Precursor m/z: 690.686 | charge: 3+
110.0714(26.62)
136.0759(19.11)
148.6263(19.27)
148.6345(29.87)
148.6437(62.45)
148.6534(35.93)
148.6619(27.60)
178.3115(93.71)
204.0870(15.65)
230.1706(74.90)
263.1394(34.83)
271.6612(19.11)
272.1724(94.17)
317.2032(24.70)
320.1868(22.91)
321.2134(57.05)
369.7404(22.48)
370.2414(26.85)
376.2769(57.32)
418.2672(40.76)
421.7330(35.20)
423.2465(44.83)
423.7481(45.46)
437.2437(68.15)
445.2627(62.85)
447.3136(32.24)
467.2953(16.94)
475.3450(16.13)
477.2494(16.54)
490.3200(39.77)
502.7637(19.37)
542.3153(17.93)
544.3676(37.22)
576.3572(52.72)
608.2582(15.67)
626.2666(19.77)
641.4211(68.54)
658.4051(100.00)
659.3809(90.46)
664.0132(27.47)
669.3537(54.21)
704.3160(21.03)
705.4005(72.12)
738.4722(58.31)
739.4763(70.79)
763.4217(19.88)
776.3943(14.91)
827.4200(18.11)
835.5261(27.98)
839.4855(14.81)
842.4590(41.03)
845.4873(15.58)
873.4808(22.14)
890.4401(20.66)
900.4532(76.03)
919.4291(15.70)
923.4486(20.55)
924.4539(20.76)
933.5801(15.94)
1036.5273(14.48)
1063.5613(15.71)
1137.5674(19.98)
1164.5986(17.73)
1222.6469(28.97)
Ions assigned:
y1 +K[+229.1629]: 376.2769
y2 +A: 447.3136
y3 +E: 576.3572
y4 +E: 705.4005
y5 +H: 842.4590
y5 2+: 421.7330
b1 +[+229.1629]-S: 317.2032
b5: 827.4200
y6-NH3 2+: 477.2494
b5-CH4SO: 763.4217
b6-CH4SO: 923.4486
b8-CH4SO: 1164.5986
precursor-CH4SO 3+: 669.3537
Imm-H: 110.0714
Imm-Y: 136.0759
tag ion: 230.1706
b6-CH4SO isotope: 924.4539
Proposed peptide: [+229.1629]-SSM[+15.9949]LYC[+57.0215]IQHEEAK[+229.1629] [0.99]
Mods: a TMT 6/10/11-plex tag on the N-terminus, oxidation on M3, carbamidomethylation on C6 and a TMT 6/10/11-plex tag on K13 | Formula: C83[13C]8H146N20[15N]2O28S2 | Cleavages seen: 7 of 12

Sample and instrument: The material is from Arabidopsis thaliana. Sample details: strain: Col-4; material: seedlings; genotype: wild type; medium: half-strength Murashige and Skoog, 1% sucrose, agar; fraction: 5. The proteins were cleaved with trypsin. The fragmentation method was HCD, and the measurements were made on Orbitrap Fusion Lumos.